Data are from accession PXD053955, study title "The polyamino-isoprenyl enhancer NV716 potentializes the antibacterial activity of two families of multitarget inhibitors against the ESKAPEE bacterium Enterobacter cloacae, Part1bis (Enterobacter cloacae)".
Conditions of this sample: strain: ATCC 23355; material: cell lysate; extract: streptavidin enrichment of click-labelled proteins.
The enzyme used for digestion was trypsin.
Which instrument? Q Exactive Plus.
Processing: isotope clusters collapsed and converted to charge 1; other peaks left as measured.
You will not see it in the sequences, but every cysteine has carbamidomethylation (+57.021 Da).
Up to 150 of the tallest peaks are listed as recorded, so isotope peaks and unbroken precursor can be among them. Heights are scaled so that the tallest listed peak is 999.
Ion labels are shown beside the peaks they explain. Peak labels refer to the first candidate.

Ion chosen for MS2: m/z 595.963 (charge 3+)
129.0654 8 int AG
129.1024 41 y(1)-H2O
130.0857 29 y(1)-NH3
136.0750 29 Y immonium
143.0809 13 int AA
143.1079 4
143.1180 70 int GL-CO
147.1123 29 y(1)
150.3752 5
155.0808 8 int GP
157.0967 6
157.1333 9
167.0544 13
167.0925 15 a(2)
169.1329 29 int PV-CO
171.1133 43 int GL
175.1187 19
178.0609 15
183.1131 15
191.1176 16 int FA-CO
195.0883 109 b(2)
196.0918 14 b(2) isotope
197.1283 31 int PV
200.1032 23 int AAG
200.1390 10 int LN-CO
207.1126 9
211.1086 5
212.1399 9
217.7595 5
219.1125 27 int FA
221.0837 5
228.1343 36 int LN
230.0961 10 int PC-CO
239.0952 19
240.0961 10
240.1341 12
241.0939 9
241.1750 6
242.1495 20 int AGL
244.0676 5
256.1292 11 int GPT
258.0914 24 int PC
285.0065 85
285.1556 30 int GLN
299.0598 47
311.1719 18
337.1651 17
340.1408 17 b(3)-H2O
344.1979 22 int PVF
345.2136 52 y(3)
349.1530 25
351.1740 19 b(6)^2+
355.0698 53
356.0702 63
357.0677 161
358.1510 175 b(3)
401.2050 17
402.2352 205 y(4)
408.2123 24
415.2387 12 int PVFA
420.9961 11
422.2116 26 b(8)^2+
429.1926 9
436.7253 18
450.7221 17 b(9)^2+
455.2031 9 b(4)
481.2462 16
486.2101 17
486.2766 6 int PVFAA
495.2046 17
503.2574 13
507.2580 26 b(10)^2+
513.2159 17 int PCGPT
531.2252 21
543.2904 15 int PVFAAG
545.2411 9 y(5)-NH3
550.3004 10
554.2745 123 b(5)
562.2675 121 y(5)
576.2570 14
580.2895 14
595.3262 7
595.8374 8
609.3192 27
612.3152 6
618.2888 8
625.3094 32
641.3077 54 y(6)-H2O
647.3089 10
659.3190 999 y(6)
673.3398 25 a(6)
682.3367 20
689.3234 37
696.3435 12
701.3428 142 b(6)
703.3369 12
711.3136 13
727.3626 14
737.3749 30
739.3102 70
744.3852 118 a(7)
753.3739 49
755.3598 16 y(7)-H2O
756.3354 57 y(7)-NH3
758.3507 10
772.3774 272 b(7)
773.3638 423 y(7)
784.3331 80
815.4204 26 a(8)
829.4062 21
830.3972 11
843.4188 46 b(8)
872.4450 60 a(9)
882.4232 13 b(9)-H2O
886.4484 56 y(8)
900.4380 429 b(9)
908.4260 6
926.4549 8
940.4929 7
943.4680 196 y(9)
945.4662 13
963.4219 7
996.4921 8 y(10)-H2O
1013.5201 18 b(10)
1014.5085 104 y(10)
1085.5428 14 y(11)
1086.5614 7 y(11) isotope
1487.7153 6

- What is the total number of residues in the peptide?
  The peptide is 17 residues long.

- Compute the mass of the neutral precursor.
  1784.867 Da = 3 × (m/z − 1.00728).

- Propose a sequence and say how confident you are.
  GHYPVFAAGLNPCGPTK (confidence 0.99)

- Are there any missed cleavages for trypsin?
  It has none.